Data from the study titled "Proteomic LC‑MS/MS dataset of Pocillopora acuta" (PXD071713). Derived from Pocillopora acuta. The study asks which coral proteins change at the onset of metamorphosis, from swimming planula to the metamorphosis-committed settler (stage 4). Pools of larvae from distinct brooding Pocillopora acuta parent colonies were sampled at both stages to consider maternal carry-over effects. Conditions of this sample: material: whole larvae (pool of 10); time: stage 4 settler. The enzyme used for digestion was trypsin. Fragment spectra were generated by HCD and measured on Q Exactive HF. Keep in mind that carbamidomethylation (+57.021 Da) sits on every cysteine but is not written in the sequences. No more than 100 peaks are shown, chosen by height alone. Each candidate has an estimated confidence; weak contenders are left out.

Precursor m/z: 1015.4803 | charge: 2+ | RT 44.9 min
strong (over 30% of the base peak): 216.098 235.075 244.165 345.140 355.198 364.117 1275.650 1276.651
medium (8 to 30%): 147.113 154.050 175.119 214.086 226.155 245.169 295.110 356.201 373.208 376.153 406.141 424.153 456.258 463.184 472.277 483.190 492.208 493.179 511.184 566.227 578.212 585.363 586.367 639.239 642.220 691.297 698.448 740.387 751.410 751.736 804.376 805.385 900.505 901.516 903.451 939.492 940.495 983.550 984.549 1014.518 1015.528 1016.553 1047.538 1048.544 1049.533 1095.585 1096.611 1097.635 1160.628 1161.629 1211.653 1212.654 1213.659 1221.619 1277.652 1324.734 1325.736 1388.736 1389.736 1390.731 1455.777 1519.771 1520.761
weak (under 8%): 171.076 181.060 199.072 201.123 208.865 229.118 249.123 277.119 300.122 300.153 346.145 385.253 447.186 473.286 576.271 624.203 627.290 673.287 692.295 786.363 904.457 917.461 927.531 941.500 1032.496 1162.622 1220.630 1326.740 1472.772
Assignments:
147.113 → y1
171.076 → b2-CH4SO
201.123 → internal-ID-CO
226.155 → y2-H2O
229.118 → internal-ID
235.075 → b2
244.165 → y2
245.169 → y2+i
249.123 → internal-EF-CO
277.119 → internal-EF
355.198 → y3-H2O
356.201 → y3-H2O+i
364.117 → b3
373.208 → y3
376.153 → internal-DLM(+15.99)
406.141 → internal-M(+15.99)EF-H2O
424.153 → internal-M(+15.99)EF
447.186 → b4-CH4SO
463.184 → internal-DLM(+15.99)S
472.277 → y4
483.190 → a4
493.179 → b4-H2O
511.184 → b4
585.363 → y5
586.367 → y5+i
642.220 → b5
698.448 → y6
900.505 → y8
901.516 → y8+i
1047.538 → y9
1048.544 → y9+i
1160.628 → y10
1161.629 → y10+i
1162.622 → y10+2i
1211.653 → y11-CH4SO
1212.654 → y11-CH4SO+i
1213.659 → y11-CH4SO+2i
1275.650 → y11
1276.651 → y11+i
1277.652 → y11+2i
1324.734 → y12-CH4SO
1325.736 → y12-CH4SO+i
1326.740 → y12-CH4SO+2i
1388.736 → y12
1389.736 → y12+i
1390.731 → y12+2i
1455.777 → y13-CH4SO
1519.771 → y13
1520.761 → y13+i
Top hit: SM(+15.99)EFMIDLM(+15.99)SDIIVEPK
Confidence: 99%
Calculated monoisotopic mass: 2028.9458 Da
Matched intensity: 63%
Bonds covered: 14 of 16
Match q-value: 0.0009